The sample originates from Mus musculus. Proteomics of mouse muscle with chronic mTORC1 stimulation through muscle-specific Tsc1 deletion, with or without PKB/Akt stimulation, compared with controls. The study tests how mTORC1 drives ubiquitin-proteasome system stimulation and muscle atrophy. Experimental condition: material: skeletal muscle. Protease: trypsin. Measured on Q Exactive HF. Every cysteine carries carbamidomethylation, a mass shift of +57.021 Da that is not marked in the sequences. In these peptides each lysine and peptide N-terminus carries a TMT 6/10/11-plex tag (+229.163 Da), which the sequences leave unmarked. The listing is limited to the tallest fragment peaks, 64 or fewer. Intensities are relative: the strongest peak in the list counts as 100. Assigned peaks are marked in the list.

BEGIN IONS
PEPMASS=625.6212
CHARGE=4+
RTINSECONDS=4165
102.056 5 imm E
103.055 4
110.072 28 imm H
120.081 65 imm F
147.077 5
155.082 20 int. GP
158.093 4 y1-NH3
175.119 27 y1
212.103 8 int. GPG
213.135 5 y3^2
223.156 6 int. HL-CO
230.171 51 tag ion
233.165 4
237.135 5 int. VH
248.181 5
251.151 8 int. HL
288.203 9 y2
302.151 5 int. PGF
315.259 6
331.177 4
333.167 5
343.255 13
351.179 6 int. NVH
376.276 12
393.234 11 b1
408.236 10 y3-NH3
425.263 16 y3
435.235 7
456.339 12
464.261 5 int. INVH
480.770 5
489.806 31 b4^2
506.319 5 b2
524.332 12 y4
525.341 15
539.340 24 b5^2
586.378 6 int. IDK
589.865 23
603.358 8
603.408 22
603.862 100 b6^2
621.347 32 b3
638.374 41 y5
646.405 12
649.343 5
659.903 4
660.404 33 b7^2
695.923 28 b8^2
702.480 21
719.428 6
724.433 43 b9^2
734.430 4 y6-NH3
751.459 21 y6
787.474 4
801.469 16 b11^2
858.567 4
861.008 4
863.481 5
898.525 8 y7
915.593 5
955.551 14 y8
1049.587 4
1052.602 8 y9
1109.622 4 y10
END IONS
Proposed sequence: YIDKVEIAGPGFINVHLR (confidence 99%)
Elemental formula: C111[13C]8H189N27[15N]2O29
Mass error: +5.7 ppm
Matched intensity: 77%
Bond coverage: 17 of 17
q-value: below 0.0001
Protein: Arginine--tRNA ligase, cytoplasmic (Rars1, Q9D0I9)
Protein positions: 150-167
Protein's organism: Mus musculus